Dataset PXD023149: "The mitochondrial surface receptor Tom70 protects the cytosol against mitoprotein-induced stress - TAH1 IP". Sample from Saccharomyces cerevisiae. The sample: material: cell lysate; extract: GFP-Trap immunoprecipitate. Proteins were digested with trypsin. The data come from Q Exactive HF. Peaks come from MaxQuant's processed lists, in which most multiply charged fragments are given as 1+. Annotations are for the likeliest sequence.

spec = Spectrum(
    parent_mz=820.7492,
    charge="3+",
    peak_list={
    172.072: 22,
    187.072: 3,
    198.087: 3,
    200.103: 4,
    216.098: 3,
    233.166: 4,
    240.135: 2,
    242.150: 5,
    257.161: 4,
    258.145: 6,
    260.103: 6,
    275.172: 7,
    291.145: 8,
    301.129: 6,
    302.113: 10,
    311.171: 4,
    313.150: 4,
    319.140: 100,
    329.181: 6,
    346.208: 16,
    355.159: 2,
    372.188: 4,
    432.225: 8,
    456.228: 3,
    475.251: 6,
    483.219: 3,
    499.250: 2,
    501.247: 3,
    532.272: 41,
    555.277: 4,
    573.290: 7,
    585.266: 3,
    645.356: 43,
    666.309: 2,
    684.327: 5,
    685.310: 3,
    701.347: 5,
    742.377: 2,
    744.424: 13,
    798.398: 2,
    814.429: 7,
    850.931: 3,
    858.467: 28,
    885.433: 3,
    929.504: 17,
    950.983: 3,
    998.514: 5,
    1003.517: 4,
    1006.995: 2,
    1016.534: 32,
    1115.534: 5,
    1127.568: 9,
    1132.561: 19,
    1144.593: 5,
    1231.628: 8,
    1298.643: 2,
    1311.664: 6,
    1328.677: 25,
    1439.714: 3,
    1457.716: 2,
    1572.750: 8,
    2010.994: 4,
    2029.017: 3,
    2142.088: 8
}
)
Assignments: -
Rank 1: unassigned